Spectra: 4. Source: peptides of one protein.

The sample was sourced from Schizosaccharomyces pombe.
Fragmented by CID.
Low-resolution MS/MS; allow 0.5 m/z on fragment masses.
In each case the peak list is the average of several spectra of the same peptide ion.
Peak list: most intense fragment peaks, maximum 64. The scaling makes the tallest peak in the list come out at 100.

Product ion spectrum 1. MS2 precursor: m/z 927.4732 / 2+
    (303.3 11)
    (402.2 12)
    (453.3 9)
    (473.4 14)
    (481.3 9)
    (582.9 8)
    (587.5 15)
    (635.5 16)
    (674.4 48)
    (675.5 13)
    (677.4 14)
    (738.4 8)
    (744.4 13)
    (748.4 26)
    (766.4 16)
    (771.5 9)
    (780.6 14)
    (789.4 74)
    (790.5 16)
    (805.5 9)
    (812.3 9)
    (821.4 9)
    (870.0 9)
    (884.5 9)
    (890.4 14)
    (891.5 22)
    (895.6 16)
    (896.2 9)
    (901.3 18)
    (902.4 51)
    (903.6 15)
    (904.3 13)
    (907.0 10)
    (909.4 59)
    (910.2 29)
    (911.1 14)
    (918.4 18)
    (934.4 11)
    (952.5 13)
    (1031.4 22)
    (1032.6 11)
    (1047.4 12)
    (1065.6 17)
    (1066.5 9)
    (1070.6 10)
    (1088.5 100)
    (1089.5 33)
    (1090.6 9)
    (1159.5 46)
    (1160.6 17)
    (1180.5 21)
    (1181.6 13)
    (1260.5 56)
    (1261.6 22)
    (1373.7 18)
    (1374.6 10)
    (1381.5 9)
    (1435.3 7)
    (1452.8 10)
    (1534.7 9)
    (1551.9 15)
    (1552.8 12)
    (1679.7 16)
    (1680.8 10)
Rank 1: IYGFLTAGELDSNAVQR, probability 0.99
Peaks accounted for: 303.3 is y2, 402.2 is y3, 453.3 is a4, 473.4 is y4, 481.3 is b4, 587.5 is y5, 674.4 is y6, 675.5 is y6 iso1, 677.4 is b6-H2O, 738.4 is a7, 748.4 is b7-H2O, 766.4 is b7, 789.4 is y7, 790.5 is y7 iso1, 805.5 is b8-H2O, 884.5 is y8-H2O, 902.4 is y8, 903.6 is y8 iso1, 918.4 is precursor-H2O++, 934.4 is b9-H2O, 952.5 is b9, 1031.4 is y9, 1032.6 is y9 iso1, 1047.4 is b10-H2O, 1065.6 is b10, 1066.5 is b10 iso1, 1088.5 is y10, 1089.5 is y10 iso1, 1159.5 is y11, 1160.6 is y11 iso1, 1180.5 is b11, 1181.6 is b11 iso1, 1260.5 is y12, 1261.6 is y12 iso1, 1373.7 is y13, 1374.6 is y13 iso1, 1381.5 is b13, 1452.8 is b14, 1534.7 is b15-NH3, 1551.9 is b15, 1552.8 is b15 iso1, 1679.7 is b16, 1680.8 is b16 iso1

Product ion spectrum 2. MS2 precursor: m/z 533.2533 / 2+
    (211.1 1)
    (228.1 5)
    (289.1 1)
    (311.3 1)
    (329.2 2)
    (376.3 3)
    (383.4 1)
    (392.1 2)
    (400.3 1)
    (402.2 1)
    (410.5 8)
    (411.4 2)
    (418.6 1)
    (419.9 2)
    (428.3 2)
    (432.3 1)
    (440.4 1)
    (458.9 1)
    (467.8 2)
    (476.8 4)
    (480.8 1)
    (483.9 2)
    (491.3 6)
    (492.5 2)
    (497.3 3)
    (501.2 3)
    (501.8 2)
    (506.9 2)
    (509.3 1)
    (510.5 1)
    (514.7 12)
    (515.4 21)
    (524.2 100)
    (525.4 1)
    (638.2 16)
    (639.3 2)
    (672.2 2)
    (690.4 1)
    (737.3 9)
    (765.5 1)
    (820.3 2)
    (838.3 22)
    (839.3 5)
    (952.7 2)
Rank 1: INTVM[+15.9949]DSNR, probability 0.99
Peaks accounted for: 228.1 is b2, 329.2 is b3, 376.3 is y3, 467.8 is y8-H2O++, 476.8 is y8++, 491.3 is y4, 524.2 is precursor-H2O++, 638.2 is y5, 639.3 is y5 iso1, 737.3 is y6, 838.3 is y7, 839.3 is y7 iso1

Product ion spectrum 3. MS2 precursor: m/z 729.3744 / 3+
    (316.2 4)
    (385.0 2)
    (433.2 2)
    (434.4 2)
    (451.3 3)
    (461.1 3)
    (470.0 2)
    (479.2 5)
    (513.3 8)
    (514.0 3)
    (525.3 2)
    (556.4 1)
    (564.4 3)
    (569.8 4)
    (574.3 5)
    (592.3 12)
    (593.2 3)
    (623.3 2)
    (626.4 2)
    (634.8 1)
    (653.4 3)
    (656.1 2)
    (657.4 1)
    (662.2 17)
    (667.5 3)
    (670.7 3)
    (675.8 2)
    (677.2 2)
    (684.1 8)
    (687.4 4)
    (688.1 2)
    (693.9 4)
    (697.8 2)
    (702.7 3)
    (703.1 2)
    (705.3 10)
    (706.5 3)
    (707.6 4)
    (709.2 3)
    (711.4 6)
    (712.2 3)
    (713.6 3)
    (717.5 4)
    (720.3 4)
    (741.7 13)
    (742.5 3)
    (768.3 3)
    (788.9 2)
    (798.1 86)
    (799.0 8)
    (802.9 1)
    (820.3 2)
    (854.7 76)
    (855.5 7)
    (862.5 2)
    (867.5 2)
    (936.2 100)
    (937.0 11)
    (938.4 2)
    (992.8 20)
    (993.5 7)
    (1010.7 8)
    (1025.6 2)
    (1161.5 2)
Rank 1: SDIYLLDDILSAVDQHVNR, probability 0.99
Peaks accounted for: 316.2 is b3, 479.2 is b4, 513.3 is y9++, 569.8 is y10++, 574.3 is b5-H2O, 592.3 is b5, 593.2 is b5 iso1, 626.4 is y11++, 653.4 is y5, 662.2 is y17+++, 684.1 is y12++, 687.4 is b6-H2O, 705.3 is b6, 741.7 is y13++, 768.3 is y6, 798.1 is y14++, 854.7 is y15++, 936.2 is y16++, 938.4 is y8, 992.8 is y17++, 1025.6 is y9, 1161.5 is b10

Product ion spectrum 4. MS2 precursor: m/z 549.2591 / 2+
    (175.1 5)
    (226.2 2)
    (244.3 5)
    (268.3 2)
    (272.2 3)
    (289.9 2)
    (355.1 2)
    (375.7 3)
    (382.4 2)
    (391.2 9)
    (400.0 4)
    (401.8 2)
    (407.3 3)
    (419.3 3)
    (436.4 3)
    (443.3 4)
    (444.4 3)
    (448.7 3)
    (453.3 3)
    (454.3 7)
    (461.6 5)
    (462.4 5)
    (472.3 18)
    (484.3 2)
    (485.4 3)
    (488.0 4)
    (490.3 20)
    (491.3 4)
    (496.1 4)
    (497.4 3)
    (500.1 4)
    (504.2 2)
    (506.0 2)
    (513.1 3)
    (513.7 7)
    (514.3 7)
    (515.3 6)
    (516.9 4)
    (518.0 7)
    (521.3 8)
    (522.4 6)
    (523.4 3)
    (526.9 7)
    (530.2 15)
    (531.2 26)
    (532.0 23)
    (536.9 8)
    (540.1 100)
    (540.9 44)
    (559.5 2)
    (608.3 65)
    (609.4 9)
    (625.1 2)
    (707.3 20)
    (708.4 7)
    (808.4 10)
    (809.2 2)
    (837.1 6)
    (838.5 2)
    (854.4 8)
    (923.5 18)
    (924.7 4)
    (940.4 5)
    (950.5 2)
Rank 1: SSDTVSNYPK, probability 0.99
Peaks accounted for: 175.1 is b2, 226.2 is y2-H2O, 244.3 is y2, 272.2 is b3-H2O, 391.2 is b4, 407.3 is y3, 472.3 is b5-H2O, 490.3 is b5, 491.3 is b5 iso1, 521.3 is y4, 540.1 is precursor-H2O++, 608.3 is y5, 609.4 is y5 iso1, 707.3 is y6, 708.4 is y6 iso1, 808.4 is y7, 854.4 is b8, 923.5 is y8

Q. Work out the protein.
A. ATP-binding cassette transporter abc2 (abc2, Q10185).

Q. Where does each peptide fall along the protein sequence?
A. IYGFLTAGELDSNAVQR (565-581), SDIYLLDDILSAVDQHVNR (739-757), SSDTVSNYPK (858-867), INTVMDSNR (1434-1442).

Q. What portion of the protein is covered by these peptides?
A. 4% (55 of 1478 residues).